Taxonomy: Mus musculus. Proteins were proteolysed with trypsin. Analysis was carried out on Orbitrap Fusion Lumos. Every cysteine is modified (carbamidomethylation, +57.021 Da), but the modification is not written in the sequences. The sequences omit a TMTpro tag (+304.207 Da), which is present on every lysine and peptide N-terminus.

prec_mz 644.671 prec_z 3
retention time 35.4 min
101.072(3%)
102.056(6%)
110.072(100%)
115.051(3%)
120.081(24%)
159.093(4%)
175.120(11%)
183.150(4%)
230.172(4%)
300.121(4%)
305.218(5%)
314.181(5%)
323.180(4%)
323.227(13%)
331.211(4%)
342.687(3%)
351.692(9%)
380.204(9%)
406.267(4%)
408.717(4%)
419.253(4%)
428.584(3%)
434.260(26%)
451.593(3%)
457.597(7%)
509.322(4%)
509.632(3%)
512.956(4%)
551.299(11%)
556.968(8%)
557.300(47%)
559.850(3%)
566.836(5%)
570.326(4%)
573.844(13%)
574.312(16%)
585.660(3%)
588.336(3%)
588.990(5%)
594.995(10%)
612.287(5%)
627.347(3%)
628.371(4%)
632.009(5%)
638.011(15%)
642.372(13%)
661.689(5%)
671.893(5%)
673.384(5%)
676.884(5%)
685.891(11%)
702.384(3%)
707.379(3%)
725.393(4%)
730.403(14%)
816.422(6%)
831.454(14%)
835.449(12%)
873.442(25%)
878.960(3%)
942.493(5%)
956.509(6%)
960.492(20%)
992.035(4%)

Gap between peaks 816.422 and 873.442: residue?
Peak-to-peak difference 57.020; matches glycine (G), residue mass 57.021.

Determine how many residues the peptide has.
The peptide has 18 residues.

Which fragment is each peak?
175.120 [y1 +R], 331.211 [y3 +GV], 574.312 [y5 +GW], 673.384 [y6 +V], 730.403 [y7 +G], 831.454 [y8 +T], 960.492 [y9 +E], 434.260 [b1 +E], 588.336 [b3 +PG], 702.384 [b5 +GG], 816.422 [b7 +GG], 873.442 [b8 +G], 314.181 [y3-NH3], 942.493 [y9-H2O], 570.326 [b3-H2O], 627.347 [b4-H2O], 406.267 [a1], 102.056 [imm. E], 159.093 [imm. W], 305.218 [intact tag]

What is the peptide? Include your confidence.
EPGGGGGGVETGVGWGVR
Conf.: high

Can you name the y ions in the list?
y1, y3, y5, y6, y7, y8 and y9.

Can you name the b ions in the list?
b1, b3, b5, b7 and b8.

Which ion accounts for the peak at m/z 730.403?
m/z 730.403, ion y7, the last 7 residues (GVGWGVR), charge 1+.